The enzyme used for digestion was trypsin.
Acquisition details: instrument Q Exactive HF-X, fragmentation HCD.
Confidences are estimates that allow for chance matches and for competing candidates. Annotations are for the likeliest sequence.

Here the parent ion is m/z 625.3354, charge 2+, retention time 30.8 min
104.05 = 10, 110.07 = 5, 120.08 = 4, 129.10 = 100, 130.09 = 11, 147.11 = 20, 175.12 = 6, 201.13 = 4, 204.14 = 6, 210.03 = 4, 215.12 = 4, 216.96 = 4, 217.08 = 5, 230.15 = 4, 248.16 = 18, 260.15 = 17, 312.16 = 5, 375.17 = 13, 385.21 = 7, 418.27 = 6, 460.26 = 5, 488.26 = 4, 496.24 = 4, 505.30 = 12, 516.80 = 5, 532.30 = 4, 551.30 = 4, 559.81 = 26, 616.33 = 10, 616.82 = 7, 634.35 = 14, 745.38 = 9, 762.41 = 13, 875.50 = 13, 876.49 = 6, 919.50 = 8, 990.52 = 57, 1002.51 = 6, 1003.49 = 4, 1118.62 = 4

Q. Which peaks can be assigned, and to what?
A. 129.10 y1-18, 990.52 y9, 559.81 y10^2+, 147.11 y1, 248.16 y2, 260.15 b2, 634.35 y6, 875.50 y8, 375.17 b3, 762.41 y7, 505.30 y5, 130.09 y1-17, 616.33 y6-18, 104.05 immonium M, 745.38 y7-17, 616.82 precursor-17^2+, 418.27 y4, 1002.51 b9, 217.08 internal ES, 488.26 b4, 551.30 y10-17^2+, 230.15 y2-18, 1118.62 y10

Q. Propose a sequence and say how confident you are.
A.
1. MKDLQESGITK | firm

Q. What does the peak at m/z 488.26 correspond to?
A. That's b4 at m/z 488.26, in other words the first 4 residues (MKDL), charge 1+.

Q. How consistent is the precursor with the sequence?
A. From the calculated m/z, 625.3265, an error of +14.3 ppm follows.